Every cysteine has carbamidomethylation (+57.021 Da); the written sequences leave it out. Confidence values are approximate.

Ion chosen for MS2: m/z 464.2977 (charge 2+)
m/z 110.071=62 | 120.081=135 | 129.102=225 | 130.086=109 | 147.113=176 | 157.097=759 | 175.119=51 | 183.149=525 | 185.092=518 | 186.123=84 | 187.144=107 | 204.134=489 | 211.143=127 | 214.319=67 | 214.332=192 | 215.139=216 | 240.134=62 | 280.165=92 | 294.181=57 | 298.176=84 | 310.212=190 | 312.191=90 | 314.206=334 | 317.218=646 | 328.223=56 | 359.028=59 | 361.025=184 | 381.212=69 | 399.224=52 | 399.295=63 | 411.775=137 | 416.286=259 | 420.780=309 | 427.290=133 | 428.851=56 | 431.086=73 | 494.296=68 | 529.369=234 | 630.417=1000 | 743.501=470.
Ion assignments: y1 = 147.113 | y2 = 204.134 | y3 = 317.218 | y4 = 416.286 | y5 = 529.369 | y6 = 630.417 | y7 = 743.501 | y8++ = 420.780 | b2 = 185.092 | b3 = 298.176 | b4 = 399.224 | y1-H2O = 129.102 | y1-NH3 = 130.086 | y2-H2O = 186.123 | y8-H2O++ = 411.775 | b3-H2O = 280.165 | b4-H2O = 381.212 | b5-H2O = 494.296 | a2 = 157.097 | internal-PL-CO = 183.149 | internal-LT-CO = 187.144 | internal-PL = 211.143 | internal-LT = 215.139 | internal-PLT-H2O = 294.181 | internal-LTI-H2O = 310.212 | internal-PLT = 312.191 | internal-TIV = 314.206 | internal-LTI = 328.223 | internal-LTIV = 427.290
Candidate: SPLTIVLGK - 50% / SPLTLVLGK - 50%
The sequence fits with Ile and with Leu.

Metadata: Sample conditions: organism: microbial mat metagenome (Epsilon- and Gammaproteobacteria); material: filamentous microbial biofilm; setting: shallow-water marine gas vent, about 3 m depth; extract: total protein, Laemmli buffer and urea, in-gel trypsin digest; method: label-free nanoLC-MS/MS, C18, Q Exactive HF, data-dependent acquisition. The protease here was trypsin.